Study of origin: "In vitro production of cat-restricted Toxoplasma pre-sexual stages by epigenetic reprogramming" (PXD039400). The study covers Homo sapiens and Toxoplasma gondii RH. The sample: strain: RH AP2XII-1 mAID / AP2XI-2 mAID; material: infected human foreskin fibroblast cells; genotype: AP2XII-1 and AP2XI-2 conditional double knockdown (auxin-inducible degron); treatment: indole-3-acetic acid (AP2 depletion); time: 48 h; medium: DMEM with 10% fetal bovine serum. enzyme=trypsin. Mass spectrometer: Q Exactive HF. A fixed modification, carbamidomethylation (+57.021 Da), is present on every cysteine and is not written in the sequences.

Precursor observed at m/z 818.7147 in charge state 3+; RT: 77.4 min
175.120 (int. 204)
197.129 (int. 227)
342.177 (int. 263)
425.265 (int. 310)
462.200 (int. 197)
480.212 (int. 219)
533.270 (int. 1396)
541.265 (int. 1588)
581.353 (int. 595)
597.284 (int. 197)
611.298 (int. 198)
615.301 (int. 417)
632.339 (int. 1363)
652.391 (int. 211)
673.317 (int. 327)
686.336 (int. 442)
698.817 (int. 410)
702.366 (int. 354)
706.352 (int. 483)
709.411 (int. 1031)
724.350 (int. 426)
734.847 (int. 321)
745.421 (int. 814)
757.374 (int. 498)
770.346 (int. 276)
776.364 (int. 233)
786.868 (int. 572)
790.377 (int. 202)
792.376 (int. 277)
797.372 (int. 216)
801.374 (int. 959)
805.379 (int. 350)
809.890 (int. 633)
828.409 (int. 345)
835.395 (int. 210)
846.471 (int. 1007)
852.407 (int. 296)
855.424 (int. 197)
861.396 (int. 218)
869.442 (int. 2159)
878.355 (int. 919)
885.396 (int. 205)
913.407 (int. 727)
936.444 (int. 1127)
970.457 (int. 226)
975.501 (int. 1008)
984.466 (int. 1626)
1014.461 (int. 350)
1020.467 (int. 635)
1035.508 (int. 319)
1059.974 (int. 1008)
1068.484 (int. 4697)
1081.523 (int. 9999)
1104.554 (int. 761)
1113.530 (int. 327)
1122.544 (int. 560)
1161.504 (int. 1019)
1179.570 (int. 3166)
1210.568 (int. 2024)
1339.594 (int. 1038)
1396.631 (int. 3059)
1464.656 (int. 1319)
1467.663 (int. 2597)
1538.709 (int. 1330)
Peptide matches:
#1 ETPTSLSEAAAGEEPDCGAGVHLR (prob. 99%)
Formula: C100H160N30O40S | Calculated monoisotopic mass: 2453.1129 Da | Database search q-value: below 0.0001 | Protein: CPSF A subunit region protein (TGRH88_010400, A0A7J6KB96) | Taxon: Toxoplasma gondii
Labelled peaks: 175.120 y1, 425.265 y3, 541.265 y10^2, 581.353 y5, 611.298 b6-18, 615.301 PTSLSE internal, 652.391 y6, 698.817 y13^2, 709.411 y7, 805.379 y16^2, 852.407 y8-17, 869.442 y8, 913.407 y18^2, 984.466 y9, 1081.523 y10, 1210.568 y11, 1339.594 y12, 1396.631 y13, 1467.663 y14, 1538.709 y15